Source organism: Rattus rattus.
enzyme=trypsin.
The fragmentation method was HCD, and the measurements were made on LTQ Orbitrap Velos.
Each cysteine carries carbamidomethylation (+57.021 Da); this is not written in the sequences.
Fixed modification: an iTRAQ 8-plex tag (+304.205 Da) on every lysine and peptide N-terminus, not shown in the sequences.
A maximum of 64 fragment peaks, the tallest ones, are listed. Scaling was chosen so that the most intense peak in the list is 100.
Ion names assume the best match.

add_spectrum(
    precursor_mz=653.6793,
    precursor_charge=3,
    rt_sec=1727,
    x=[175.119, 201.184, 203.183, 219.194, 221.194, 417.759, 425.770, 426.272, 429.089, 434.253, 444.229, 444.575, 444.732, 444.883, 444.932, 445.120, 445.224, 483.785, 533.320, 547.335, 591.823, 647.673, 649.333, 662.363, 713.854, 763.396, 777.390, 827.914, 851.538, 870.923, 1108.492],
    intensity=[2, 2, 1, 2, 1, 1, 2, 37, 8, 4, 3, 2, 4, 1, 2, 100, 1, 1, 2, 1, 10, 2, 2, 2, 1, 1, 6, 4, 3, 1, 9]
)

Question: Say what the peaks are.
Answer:
* 426.27 = y4^2+
* 591.82 = y7^2+
* 1108.49 = b7
* 777.39 = b4
* 434.25 = b1
* 851.54 = y4
* 662.36 = b3
* 649.33 = y8^2+
* 533.32 = b2
* 647.67 = p-H2O^3+
* 175.12 = y1
* 483.79 = y5^2+
* 763.40 = y10^2+
* 417.76 = y4-NH3^2+
* 713.85 = y9^2+

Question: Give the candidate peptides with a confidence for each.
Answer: EVEN(+0.98)SEDPKFR [0.99]

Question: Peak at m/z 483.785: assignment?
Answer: m/z 483.785 is y5^2+: the last 5 residues (DPKFR), charge 2+.

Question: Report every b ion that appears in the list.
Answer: b1, b2, b3, b4 and b7.

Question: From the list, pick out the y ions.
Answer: y1, y4, y5, y7, y8, y9 and y10.

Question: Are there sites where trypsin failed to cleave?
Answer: The missed-cleavage count is 1, with no cut after K9.